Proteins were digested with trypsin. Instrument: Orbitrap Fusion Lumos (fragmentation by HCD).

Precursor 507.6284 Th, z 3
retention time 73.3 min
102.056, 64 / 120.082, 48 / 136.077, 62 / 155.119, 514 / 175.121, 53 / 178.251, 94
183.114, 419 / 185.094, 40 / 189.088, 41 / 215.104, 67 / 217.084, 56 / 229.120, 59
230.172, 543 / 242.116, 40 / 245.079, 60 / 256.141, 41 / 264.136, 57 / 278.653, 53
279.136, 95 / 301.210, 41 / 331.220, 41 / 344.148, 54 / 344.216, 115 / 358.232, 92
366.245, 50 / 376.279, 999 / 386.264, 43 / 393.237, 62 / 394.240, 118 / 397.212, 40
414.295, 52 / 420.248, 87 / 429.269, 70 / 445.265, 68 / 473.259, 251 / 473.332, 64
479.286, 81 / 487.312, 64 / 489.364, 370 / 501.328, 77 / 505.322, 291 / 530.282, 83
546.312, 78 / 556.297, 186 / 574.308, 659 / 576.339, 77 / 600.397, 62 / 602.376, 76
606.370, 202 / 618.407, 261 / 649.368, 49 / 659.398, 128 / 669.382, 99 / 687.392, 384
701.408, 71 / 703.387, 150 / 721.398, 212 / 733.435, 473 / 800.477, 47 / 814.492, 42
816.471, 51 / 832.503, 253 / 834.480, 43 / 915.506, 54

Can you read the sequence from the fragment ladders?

Precursor m/z 507.6284, charge 3+, neutral mass 1519.863 Da.

The y-ion series, read from the C-terminus, with a start of 19.018 (water plus a proton):
y1 376.279: +357.261 = K(+229.16)
y2 505.322: +129.043 = E
y3 606.370: +101.048 = T
y4 721.398: +115.028 = D
y5 834.480: +113.082 = L/I
Gap from the last y ion to MH+: 686.39 = an unresolved gap

b series, N-terminal residue first, counted from a proton (1.007):
b1 344.216: +343.209 = N with the terminal +229.16
b2 473.259: +129.043 = E
b3 574.308: +101.049 = T
b4 687.392: +113.084 = L/I
b5 800.477: +113.085 = L/I
b6 915.506: +115.029 = D
Gap from the last b ion to MH+ - H2O: 587.35 = an unresolved gap

Match: (tmt)-NETIIDTEK(tmt), calculated mass 1519.850 Da. The mass differences alone cannot distinguish L from I.

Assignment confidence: very strong
Peak labels: 102.06 -> E immonium | 189.09 -> int. DT-CO | 217.08 -> int. DT | 229.12 -> int. ID | 230.17 -> tag ion | 344.22 -> b1 | 376.28 -> y1 | 445.27 -> a2 | 473.26 -> b2 | 487.31 -> y2-H2O | 505.32 -> y2 | 546.31 -> a3 | 556.30 -> b3-H2O | 574.31 -> b3 | 606.37 -> y3 | 659.40 -> a4 | 669.38 -> b4-H2O | 687.39 -> b4 | 703.39 -> y4-H2O | 721.40 -> y4 | 800.48 -> b5 | 816.47 -> y5-H2O | 834.48 -> y5 | 915.51 -> b6